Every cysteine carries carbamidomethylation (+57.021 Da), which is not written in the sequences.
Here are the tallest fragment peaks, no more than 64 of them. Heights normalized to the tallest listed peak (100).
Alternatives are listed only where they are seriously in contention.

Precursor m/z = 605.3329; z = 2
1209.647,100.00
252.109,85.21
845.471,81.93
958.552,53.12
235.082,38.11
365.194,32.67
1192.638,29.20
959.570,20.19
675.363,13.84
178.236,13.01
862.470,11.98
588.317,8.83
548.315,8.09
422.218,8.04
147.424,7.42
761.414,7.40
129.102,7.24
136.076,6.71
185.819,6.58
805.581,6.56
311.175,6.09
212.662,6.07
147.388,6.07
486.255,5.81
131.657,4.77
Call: NHIGIGQETIK, 0.99
Modified residues: none
Elemental formula: C52H88N16O17
Calculated monoisotopic mass: 1208.6513 Da
Mass error: -0.1 ppm
Share of listed intensity explained: 57%
Bond coverage: 5 of 10
Neutral mass: 1208.651 Da
Order not fixed by the main ion series: G6-K11
Peak assignments:
675.36  y_6
845.47  y_8
958.55  y_9
548.32  y_10²⁺
252.11  b_2
365.19  b_3
422.22  b_4
129.10  y_1-H2O
235.08  b_2-NH3

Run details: Organisms in this study: Spodoptera frugiperda and Trichoplusia ni. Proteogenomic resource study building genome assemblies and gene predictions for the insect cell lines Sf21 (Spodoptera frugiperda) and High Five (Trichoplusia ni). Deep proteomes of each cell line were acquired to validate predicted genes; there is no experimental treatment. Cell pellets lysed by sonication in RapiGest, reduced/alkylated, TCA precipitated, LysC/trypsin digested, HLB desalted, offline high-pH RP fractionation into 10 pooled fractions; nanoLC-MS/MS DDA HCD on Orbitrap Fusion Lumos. Conditions of this sample: strain: High Five; material: cells; extract: tryptic peptides, high pH reversed-phase prefractionated; method: MaxQuant Andromeda peak list, HCD FTMS. The proteins had been digested by trypsin. Charge deconvolution was applied to those fragments whose charge was readable.